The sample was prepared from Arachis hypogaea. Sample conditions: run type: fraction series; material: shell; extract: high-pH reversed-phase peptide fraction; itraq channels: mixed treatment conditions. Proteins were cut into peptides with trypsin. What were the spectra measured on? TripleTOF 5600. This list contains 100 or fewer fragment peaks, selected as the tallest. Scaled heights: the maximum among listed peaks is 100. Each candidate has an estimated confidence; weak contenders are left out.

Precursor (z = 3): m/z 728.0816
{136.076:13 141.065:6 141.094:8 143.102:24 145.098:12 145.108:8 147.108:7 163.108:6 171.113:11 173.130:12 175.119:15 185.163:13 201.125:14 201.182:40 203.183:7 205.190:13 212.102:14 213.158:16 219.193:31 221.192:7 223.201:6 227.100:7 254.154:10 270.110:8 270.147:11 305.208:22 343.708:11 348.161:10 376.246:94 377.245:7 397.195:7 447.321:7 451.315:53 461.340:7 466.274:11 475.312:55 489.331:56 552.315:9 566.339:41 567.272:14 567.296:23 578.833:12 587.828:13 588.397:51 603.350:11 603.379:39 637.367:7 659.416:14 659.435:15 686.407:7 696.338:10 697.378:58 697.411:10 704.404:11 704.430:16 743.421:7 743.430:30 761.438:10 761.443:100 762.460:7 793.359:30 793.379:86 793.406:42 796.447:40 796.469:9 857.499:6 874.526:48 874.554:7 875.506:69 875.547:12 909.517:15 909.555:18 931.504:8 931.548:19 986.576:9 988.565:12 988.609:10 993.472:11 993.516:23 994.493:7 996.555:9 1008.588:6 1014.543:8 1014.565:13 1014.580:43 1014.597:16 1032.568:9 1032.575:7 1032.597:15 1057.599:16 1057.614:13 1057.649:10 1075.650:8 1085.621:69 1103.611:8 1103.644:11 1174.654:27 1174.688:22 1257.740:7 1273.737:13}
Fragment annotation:
mz,ion
451.32,y1
566.34,y2
697.38,y3
796.45,y4
909.56,y5
1008.59,y6
376.25,b1
475.31,b2
603.38,b3
704.43,b4
761.44,b5
874.53,b6
931.55,b7
1032.60,b8
1103.64,b9
1174.69,b10
1273.74,b11
686.41,b4-H2O
743.43,b5-H2O
857.50,b6-NH3
1014.58,b8-H2O
1085.62,b9-H2O
447.32,a2
171.11,int(GL)
185.16,int(VI-CO)
213.16,int(VI)
Peptide candidates:
  (+304.21)-AVQTGLGTAAVIVMDK(+304.21) (confident, 99%)
Formula: C82[13C]14H168N24[15N]2O28S
Mass error: -19.4 ppm
Explained intensity: 43%
Bonds covered: 15 of 15
Protein match: NADH dehydrogenase [ubiquinone] flavoprotein 1, mitochondrial (DS421_19g659390, A0A6B9VDM5)
Residues: 364-379
Protein's organism: Arachis hypogaea
Order not shown by the fragments: none
Probable co-eluting peptide: (+304.21)-ALVATDLSISIPEGTYAR [z=3] - y1 175.12, b2 489.33, b3 588.40, b4 659.44, y7 793.38, b6 875.51